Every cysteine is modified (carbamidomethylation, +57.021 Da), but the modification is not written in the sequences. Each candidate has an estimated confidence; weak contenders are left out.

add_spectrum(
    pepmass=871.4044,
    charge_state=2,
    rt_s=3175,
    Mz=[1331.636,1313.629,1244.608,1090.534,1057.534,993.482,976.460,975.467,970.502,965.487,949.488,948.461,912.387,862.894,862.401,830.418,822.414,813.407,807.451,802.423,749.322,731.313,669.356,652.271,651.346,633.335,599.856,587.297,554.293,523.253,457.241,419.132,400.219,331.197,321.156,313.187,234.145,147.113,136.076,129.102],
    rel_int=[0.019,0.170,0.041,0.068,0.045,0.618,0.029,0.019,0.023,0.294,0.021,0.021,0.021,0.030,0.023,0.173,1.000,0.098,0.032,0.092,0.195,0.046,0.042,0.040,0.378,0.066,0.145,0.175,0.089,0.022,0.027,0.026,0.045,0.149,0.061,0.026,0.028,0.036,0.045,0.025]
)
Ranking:
1) RAMLDSGVYPPGS[+79.9663]PSK: confident
Elemental formula: C72H117N20O26PS | Calculated mass: 1740.7906 Da | Mass error: +2.1 ppm | Share of listed intensity explained: 88% | Protein match: SNARE-associated protein Snapin (Snapin, Q9Z266) | Location: 121-136 | Precursor neutral mass: 1740.794 Da | Stretches of unproven order: R1-D5, S6-V8, P11-G12
Interpreted peaks: 129.102 = y1-H2O | 136.076 = immonium Y | 147.113 = y1 | 234.145 = y2 | 313.187 = y3-H2O | 331.197 = y3 | 400.219 = y4-H3PO4 | 419.132 = internal PPGS[+79.9663] | 457.241 = y5-H3PO4 | 554.293 = y6-H3PO4 | 587.297 = b5 | 651.346 = y7-H3PO4 | 652.271 = y6 | 731.313 = y7-H2O | 749.322 = y7 | 802.423 = a8 | 822.414 = p-H3PO4 2+ | 830.418 = b8 | 862.401 = p-H2O 2+ | 862.894 = p-NH3 2+ | 912.387 = y8 | 965.487 = a9 | 970.502 = y10-H3PO4 | 975.467 = b9-H2O | 976.460 = b9-NH3 | 993.482 = b9 | 1057.534 = y11-H3PO4 | 1090.534 = b10 | 1244.608 = b12 | 1313.629 = b13-H3PO4

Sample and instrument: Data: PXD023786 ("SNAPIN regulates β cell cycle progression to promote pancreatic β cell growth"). The biological source of the sample is Mus musculus. The proteins had been digested by trypsin. Instrument = Orbitrap Fusion Lumos; fragmentation = HCD.